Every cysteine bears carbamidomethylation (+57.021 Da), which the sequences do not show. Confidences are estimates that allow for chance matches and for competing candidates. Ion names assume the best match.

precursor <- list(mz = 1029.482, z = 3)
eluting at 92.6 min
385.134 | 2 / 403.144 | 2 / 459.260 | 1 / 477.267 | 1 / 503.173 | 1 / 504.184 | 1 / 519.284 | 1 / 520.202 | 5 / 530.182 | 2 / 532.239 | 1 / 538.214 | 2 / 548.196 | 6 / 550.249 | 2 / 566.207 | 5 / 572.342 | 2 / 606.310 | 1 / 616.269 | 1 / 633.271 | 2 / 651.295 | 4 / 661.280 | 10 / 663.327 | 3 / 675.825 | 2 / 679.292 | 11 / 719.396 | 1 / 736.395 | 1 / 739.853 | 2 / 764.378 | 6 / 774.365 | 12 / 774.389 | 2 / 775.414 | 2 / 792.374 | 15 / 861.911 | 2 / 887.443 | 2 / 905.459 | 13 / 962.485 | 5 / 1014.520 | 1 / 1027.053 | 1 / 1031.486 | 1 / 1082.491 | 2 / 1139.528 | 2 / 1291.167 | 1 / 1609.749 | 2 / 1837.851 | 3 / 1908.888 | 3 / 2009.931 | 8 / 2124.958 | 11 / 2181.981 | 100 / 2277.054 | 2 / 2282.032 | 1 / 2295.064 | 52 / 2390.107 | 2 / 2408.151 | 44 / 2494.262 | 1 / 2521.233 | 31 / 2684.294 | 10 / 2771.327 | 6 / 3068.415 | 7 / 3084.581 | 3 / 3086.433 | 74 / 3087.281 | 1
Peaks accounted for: y6 = 736.395, y12^2 = 675.825, y13^2 +Q = 739.853, y14 +M = 1609.749, y15^2 +L = 861.911, y16 +D = 1837.851, y17 +A = 1908.888, y18 +T = 2009.931, y19 +D = 2124.958, y20 +G = 2181.981, y21 +I = 2295.064, y22 +L = 2408.151, y23 +L = 2521.233, y24 +Y = 2684.294, y25 +S = 2771.327, b4 = 403.144, b5 +Y = 566.207, b6 +L = 679.292, b7 +L = 792.374, b8 +I = 905.459, b9 +G = 962.485, y20-18^2 = 1082.491, y21-18 = 2277.054, y21-17^2 = 1139.528, b4-18 = 385.134, b5-18 = 548.196, b6-18 = 661.280, b7-18 = 774.365, b8-18 = 887.443, a5 = 538.214, a6 = 651.295, a7 = 764.378, prec = 3086.433, int. SYLL = 477.267
Match: EGESYLLIGDTADLMQSGHGFEYVLGER [confident]
Elemental formula: C135H204N34O47S
Calculated monoisotopic mass: 3085.4339 Da
Intensity explained: 90%
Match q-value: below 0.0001

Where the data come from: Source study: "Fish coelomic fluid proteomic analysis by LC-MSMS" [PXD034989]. The protease here was trypsin. The spectra were recorded on timsTOF Pro.